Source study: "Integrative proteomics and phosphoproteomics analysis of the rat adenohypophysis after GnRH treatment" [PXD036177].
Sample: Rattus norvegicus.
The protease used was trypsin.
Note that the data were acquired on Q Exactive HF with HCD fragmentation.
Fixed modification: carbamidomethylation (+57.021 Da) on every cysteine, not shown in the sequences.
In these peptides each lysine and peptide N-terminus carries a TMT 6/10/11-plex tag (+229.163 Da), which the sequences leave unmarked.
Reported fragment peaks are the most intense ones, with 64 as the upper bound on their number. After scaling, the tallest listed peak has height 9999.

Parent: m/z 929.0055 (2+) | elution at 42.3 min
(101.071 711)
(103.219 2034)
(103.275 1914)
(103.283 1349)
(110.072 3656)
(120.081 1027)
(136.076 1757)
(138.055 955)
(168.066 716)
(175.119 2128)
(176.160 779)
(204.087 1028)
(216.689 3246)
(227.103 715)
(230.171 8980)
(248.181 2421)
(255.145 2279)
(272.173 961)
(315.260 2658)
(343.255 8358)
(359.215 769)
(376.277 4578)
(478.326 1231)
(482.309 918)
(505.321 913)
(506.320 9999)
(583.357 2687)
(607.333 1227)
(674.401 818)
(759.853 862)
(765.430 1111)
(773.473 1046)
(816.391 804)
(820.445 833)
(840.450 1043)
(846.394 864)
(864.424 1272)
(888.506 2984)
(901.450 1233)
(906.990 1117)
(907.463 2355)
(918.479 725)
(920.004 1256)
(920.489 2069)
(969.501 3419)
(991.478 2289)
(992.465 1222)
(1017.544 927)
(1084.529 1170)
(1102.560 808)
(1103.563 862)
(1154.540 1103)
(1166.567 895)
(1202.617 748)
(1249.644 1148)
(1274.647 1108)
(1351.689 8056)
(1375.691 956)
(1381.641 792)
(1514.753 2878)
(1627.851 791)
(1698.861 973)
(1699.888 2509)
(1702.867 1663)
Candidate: LYPAVDEQETPLPR
Confidence: very high
Modifications: only the fixed ones
Formula: C81[13C]4H134N19[15N]O26
Calculated monoisotopic mass: 1855.9883 Da
Error: +4.4 ppm
Intensity explained: 57%
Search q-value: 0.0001
Protein match: RAN binding protein 9 (Ranbp9, A0A8I5Y176)
Matched peaks: b2 506.32, whole tag 230.17, b1 343.26, y12 1351.69, y8 969.50, b6 888.51, y13 1514.75, y5 583.36, a1 315.26, y2-17 255.15, y1 175.12, prec-17^2 920.49, immonium Y 136.08, prec-18^2 920.00, a2 478.33, y9 1084.53, b9 1274.65, b5 773.47, y7 840.45, y2 272.17, b10 1375.69, b7 1017.54, y4 482.31, y10-17 1166.57, b4 674.40, immonium Q 101.07